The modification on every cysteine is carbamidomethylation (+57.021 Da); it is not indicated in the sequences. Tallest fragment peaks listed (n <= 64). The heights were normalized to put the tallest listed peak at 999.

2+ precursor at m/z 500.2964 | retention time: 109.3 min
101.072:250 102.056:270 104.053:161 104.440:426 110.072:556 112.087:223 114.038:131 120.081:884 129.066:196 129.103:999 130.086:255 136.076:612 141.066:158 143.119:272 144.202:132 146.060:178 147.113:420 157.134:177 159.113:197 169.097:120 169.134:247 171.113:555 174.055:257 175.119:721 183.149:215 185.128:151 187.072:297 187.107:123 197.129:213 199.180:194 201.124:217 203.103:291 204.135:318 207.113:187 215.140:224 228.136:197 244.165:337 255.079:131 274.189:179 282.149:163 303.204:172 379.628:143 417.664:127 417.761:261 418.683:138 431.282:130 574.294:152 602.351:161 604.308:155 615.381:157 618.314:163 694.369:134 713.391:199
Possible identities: {"IGVQIGEVGK": "secure"}
Modified residues: none | Formula: C44H78N12O14 | Theoretical neutral mass: 998.5760 Da | Cleavages seen: 5 of 9 | Protein match: Probable periplasmic serine endoprotease DegP-like (L490_3525, A0ABR4RIB8) | Position in protein: 287-296 | Observed mass: 998.578 Da | Order not shown by the fragments: I1-G2, V3-Q4, I5-E7
Marked peaks: 129.10 [y1-H2O], 171.11 [b2], 147.11 [y1], 204.14 [y2], 143.12 [a2], 102.06 [imm(E)], 130.09 [y1-NH3], 101.07 [imm(Q)], 713.39 [y7-NH3], 303.20 [y3], 602.35 [y6], 187.11 [y2-NH3]

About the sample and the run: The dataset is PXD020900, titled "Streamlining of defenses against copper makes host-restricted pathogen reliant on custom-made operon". Sampled organism(s): Bordetella bronchiseptica. Conditions of this sample: material: cells; medium: Stainer-Scholte medium. Digestion enzyme: trypsin. The data come from Q Exactive.